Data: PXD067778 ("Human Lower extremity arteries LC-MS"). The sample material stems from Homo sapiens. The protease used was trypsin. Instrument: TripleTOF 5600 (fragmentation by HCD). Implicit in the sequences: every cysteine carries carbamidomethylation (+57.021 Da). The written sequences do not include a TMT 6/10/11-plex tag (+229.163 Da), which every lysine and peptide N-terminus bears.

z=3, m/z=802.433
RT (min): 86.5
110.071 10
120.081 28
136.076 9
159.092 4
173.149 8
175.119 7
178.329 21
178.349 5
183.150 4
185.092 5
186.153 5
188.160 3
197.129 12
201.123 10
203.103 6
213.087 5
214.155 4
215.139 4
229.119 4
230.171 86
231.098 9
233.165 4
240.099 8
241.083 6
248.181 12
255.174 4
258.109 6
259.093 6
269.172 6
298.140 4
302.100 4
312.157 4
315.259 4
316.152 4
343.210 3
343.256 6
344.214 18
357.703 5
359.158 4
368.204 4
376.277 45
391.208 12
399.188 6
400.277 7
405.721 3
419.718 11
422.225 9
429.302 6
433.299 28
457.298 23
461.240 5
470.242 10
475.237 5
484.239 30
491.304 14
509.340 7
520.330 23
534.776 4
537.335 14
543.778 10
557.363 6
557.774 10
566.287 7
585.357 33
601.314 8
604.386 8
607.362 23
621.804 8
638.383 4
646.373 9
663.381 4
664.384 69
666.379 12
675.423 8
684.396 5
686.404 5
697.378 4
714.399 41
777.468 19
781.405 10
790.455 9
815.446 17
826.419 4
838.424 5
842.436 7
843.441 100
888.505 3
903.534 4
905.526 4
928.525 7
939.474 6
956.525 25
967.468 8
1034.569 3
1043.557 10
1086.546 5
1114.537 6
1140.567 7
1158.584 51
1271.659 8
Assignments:
y1 376.277
y2 491.304
y3 604.386
y4 675.423
y5 790.455
y6 903.534
y9++ 646.373
b1 343.256
b2 400.277
b3 537.335
b3++ 269.172
b4 666.379
b5 781.405
b5++ 391.208
b6 838.424
b6++ 419.718
b7 967.468
b7++ 484.239
b8 1114.537
b8++ 557.774
b9++ 621.804
b7-H2O++ 475.237
a1 315.259
a3 509.340
a4 638.383
a7 939.474
a8 1086.546
int EN[Deamidated]G 302.100
imm H 110.071
imm F 120.081
cleaved tag 230.171
Proposed peptides:
- IGHEN[Deamidated]GEFQIFLDALDK, almost certain
PTMs: deamidation on N5
Explained intensity: 33%
Cleavages seen: 15 of 16
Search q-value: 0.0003